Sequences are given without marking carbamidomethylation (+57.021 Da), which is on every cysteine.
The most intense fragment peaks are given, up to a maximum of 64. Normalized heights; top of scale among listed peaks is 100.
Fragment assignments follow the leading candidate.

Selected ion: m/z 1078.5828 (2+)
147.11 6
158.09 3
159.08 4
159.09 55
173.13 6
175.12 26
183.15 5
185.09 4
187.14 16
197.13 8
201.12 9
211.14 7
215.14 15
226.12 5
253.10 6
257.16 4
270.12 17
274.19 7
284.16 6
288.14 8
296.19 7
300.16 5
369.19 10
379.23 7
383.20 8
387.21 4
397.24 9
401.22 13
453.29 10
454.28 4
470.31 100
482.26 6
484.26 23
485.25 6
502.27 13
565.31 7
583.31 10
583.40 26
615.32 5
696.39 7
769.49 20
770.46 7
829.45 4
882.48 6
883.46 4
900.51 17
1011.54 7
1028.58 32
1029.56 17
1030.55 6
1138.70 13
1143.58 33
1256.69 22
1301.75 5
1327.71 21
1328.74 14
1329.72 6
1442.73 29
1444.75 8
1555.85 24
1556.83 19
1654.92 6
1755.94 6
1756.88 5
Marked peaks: y1 +R = 175.12; y2 +V = 274.19; y4 +PV = 470.31; y5 +L = 583.40; y7 +MW = 900.51; y8 +Q = 1028.58; y9 +D = 1143.58; y10 +I = 1256.69; y11 +A = 1327.71; y12 +D = 1442.73; y13 +L = 1555.85; y14 +V = 1654.92; y15 +T = 1755.94; b2 +TL = 215.14; b3 +W = 401.22; b4 +T = 502.27; b7 +VLD = 829.45; y1-NH3 = 158.09; y2-NH3 = 257.16; y4-NH3 = 453.29; y8-NH3 = 1011.54; b2-H2O = 197.13; b3-H2O = 383.20; b4-H2O = 484.26; b5-H2O = 583.31; b8-H2O = 882.48; a2 = 187.14; int(TV-CO) = 173.13; int(LP-CO) = 183.15; int(TV) = 201.12; int(LP) = 211.14; int(WT) = 288.14; int(WTV) = 387.21; imm. W = 159.09
Suggested sequence: TLWTVLDAIDQMWLPVVR, 0.99
Molecular formula: C101H158N24O26S; Matched intensity: 71%; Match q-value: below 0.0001; Stretches of unproven order: T1-L2, M12-W13, P15-V16

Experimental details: Derived from Homo sapiens. Experimental condition: material: whole ejaculate; clinical group: healthy normozoospermic fertile. Proteolysis: trypsin. The data come from Q Exactive HF.